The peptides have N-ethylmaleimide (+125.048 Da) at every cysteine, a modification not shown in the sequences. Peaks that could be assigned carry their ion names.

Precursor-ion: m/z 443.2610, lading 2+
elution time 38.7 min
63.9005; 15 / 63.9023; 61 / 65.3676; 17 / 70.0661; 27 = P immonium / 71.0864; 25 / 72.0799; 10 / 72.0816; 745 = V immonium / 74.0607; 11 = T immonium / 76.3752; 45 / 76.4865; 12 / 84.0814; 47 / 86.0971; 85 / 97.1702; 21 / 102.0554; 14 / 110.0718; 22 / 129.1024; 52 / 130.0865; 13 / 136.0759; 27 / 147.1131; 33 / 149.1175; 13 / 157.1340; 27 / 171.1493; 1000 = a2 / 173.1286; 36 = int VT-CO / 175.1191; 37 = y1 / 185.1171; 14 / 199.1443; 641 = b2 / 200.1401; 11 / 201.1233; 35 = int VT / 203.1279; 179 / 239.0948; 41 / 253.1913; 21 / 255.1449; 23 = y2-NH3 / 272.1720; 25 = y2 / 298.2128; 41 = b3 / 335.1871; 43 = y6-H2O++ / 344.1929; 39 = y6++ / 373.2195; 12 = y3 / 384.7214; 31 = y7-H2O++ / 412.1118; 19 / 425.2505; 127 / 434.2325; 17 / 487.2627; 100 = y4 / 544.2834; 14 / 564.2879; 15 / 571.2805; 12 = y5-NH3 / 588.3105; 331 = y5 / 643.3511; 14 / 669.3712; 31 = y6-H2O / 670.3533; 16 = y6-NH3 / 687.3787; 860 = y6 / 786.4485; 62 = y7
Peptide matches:
1) VVVTNTPR | secure
PTMs: none
Chemical formula: C38H68N12O12
Mass error: -0.6 ppm
Protein match: Lethal (3) 80Fj, isoform A (l(3)80Fj, Q7PLL6)
Taxon: Drosophila melanogaster
Order taken from the database: none

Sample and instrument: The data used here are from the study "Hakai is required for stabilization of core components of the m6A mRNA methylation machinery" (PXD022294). The analysed material came from Drosophila melanogaster. Sample conditions: strain: S2R+; material: cells; genotype: control knockdown (lacZ dsRNA). The digestion used trypsin. Instrument and fragmentation method: Q Exactive Plus, HCD.